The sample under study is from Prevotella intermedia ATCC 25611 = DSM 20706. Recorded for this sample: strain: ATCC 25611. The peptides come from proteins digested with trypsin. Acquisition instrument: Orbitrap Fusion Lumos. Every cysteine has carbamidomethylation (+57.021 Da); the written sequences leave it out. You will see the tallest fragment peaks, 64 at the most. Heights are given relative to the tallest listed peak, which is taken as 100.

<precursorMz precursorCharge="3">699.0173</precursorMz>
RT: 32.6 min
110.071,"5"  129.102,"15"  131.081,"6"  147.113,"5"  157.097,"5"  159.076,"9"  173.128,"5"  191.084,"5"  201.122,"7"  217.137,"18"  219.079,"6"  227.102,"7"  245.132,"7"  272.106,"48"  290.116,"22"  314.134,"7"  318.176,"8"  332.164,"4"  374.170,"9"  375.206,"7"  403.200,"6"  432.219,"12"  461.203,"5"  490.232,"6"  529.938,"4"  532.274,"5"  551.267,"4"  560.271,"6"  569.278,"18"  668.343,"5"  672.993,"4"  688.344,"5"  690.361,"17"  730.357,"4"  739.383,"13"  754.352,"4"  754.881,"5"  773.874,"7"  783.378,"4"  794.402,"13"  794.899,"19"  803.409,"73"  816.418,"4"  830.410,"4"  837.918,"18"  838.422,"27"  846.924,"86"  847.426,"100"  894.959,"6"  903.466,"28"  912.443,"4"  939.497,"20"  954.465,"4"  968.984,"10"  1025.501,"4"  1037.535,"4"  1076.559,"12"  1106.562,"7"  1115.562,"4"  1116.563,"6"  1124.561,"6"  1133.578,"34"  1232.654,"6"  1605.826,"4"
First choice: ASMISPEFVGHTVAVHNGNK
Certainty: very high
Chemical formula: C91H143N27O28S
Precursor error: -0.8 ppm
Matched intensity: 89%
Cleavages seen: 17 of 19
Species: Prevotella intermedia
Neutral mass: 2094.030 Da
Order taken from the database: A1-S2, T12-V13
Peak assignments:
| m/z | ion |
|---|---|
| 110.071 | imm. H |
| 129.102 | y1-H2O |
| 131.081 | y2++ |
| 147.113 | y1 |
| 157.097 | VG internal |
| 159.076 | b2 |
| 173.128 | IS-CO internal |
| 191.084 | SM-CO internal |
| 201.122 | IS internal |
| 217.137 | MI-CO internal |
| 219.079 | SM internal |
| 227.102 | PE internal |
| 245.132 | MI internal |
| 272.106 | b3-H2O |
| 290.116 | b3 |
| 314.134 | SPE internal |
| 318.176 | y3 |
| 332.164 | SMI internal |
| 374.170 | PEF internal |
| 375.206 | a4 |
| 403.200 | b4 |
| 432.219 | y4 |
| 461.203 | SPEF internal |
| 490.232 | b5 |
| 569.278 | y5 |
| 668.343 | y6 |
| 690.361 | y13++ |
| 739.383 | y7 |
| 754.881 | y14++ |
| 794.402 | y15-H2O++ |
| 794.899 | y15-NH3++ |
| 803.409 | y15++ |
| 837.918 | y16-H2O++ |
| 838.422 | y16-H2O++ iso1 |
| 846.924 | y16++ |
| 847.426 | y16++ iso1 |
| 894.959 | y17-NH3++ |
| 903.466 | y17++ |
| 939.497 | y9 |
| 968.984 | y18++ |
| 1076.559 | y10 |
| 1115.562 | y11-H2O |
| 1133.578 | y11 |
| 1232.654 | y12 |